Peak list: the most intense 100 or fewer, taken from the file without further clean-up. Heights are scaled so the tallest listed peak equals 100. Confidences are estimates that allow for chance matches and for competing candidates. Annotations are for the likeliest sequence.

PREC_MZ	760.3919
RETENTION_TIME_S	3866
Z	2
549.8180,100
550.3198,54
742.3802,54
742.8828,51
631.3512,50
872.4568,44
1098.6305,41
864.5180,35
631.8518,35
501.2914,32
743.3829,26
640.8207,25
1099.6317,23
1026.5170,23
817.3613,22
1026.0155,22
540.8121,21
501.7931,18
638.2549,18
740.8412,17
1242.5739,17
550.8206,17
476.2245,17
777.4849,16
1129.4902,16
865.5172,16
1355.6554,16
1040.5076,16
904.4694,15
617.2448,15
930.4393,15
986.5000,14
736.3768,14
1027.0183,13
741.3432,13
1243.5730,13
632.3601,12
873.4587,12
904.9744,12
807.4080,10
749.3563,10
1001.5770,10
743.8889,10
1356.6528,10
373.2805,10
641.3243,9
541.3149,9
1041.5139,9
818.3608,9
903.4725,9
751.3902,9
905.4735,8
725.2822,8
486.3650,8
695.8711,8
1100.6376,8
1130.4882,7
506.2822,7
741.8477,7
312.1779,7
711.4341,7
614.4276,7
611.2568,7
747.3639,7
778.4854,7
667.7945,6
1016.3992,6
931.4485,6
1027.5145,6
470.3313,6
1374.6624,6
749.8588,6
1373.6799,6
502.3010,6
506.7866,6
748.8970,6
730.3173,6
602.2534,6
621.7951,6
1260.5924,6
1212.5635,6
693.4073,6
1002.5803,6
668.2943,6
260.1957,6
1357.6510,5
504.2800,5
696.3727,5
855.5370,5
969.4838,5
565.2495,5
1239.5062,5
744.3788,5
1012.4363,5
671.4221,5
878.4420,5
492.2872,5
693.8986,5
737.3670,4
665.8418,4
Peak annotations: y(2) +LK at 260.1957, y(3) +L at 373.2805, y(4) +I at 486.3650, y(5) +Q at 614.4276, y(6) +Y at 777.4849, y(7) +S at 864.5180, y(8) +H at 1001.5770, y(8)++ at 501.2914, y(9) +P at 1098.6305, y(9)++ at 549.8180, y(10)++ +Y at 631.3512, y(11)++ +E at 695.8711, b(10) at 1260.5924, b(11) +L at 1373.6799, y(8)-H2O++ at 492.2872, y(9)-H2O++ at 540.8121, b(5)-H2O at 638.2549, b(6)-H2O at 725.2822, b(9)-H2O at 1129.4902, b(9)-H2O++ at 565.2495, b(10)-H2O at 1242.5739, b(10)-H2O++ at 621.7951, b(11)-H2O at 1355.6554, prec-H2O++ at 751.3902, y(8)++ M+1 at 501.7931, y(9)-H2O++ M+1 at 541.3149, y(9)++ M+1 at 550.3198, y(9)++ M+2 at 550.8206, y(10)++ M+1 at 631.8518, y(11)++ M+1 at 696.3727, y(6) M+1 at 778.4854, y(7) M+1 at 865.5172, y(8) M+1 at 1002.5803, y(9) M+1 at 1099.6317, y(9) M+2 at 1100.6376, b(9)-H2O M+1 at 1130.4882, b(10)-H2O M+1 at 1243.5730, b(11)-H2O M+1 at 1356.6528, b(11)-H2O M+2 at 1357.6510
Candidate: EEYPHSYQILLK, 0.99
Mods: none | Elemental formula: C71H106N16O21 | Monoisotopic mass: 1518.7718 Da | Error: -1.7 ppm | Bonds covered: 11 of 11 | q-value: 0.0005 | Measured neutral mass: 1518.769 Da | Residues whose order the peaks leave open: none

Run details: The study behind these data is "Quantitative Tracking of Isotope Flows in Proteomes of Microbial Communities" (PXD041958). Digestion protease: trypsin. Measured on LTQ Orbitrap Velos (CID).